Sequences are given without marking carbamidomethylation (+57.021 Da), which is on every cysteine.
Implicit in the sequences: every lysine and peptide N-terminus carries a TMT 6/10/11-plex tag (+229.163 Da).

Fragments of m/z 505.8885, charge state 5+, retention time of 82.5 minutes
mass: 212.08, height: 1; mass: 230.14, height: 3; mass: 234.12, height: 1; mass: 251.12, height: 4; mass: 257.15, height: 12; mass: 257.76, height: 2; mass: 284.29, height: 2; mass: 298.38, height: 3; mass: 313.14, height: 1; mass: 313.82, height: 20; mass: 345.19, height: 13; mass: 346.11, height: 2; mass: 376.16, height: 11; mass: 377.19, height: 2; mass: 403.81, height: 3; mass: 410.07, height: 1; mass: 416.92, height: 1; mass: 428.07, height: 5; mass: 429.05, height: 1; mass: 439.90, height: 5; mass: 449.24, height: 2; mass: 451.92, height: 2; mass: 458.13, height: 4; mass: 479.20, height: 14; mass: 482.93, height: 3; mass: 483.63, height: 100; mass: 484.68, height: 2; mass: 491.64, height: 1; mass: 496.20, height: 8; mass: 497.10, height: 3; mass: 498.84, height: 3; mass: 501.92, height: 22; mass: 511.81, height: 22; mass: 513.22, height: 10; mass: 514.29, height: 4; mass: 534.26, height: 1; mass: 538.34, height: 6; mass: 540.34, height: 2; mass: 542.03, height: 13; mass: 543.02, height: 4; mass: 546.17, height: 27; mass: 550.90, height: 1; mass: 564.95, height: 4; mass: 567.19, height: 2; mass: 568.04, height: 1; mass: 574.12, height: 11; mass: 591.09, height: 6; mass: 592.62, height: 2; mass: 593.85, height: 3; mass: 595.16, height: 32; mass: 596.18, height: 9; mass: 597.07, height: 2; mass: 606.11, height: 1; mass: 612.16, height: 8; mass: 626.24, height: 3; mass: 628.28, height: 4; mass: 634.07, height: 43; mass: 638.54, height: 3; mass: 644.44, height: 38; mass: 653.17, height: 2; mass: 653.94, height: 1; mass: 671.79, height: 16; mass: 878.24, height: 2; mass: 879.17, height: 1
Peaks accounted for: y1 376.16 | y2 513.22 | y2²⁺ 257.15 | y3 626.24 | y3²⁺ 313.82 | y10³⁺ 574.12 | y11³⁺ 612.16 | y12³⁺ 644.44 | b1 345.19 | b2 458.13 | b3 595.16 | b5²⁺ 403.81 | b7²⁺ 511.81 | b10³⁺ 542.03 | b13³⁺ 671.79 | a3 567.19 | b9²⁺ or b12³⁺ 634.07 | y1 13C 377.19 | y2 13C 514.29 | b3 13C 596.18
ID: DLHPNTDPFKFEIHK (prob. 0.99)
Mods: only the fixed ones
Theoretical neutral mass: 2524.4047 Da
Precursor error: +0.6 ppm
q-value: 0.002
Precursor neutral mass: 2524.406 Da
Order not fixed by the main ion series: T6-D7, P8-K10, F11-E12

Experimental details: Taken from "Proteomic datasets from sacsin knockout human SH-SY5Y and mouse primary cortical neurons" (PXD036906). The biological material was derived from Mus musculus. For digestion, trypsin was used. Peptides were fragmented with CID. The fragment scans are low resolution (about ±0.5 m/z).